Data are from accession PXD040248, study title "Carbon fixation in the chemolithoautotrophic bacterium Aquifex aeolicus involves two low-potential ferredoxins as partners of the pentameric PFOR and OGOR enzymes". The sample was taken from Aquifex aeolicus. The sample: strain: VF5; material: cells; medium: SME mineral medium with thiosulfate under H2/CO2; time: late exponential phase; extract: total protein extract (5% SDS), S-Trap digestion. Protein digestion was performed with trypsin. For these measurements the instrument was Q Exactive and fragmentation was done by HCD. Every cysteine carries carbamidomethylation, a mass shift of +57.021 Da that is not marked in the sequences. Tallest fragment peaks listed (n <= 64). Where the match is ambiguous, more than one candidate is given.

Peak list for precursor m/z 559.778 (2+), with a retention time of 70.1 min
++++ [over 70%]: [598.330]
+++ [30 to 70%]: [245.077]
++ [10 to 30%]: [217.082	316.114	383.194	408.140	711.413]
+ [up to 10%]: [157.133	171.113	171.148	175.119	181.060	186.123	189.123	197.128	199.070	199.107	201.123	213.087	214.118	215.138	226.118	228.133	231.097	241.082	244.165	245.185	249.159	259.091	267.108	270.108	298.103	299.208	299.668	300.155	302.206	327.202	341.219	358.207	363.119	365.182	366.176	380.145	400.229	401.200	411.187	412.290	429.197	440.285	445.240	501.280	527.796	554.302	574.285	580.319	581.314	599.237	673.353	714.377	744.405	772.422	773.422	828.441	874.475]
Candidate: DEYIPTPQR
Conf.: 99%
Chemical formula: C49H75N13O17; Calculated monoisotopic mass: 1117.5404 Da; Species: Aquifex aeolicus
Peak assignments: 598.330 y(5), 245.077 b(2), 408.140 b(3), 217.082 a(2), 711.413 y(6), 171.113 internal-PT-CO, 874.475 y(7), 580.319 y(5)-H2O, 400.229 y(3), 175.119 y(1), 299.668 y(5)^2, 380.145 a(3), 199.107 internal-PT, 226.118 internal-PQ, 501.280 y(4)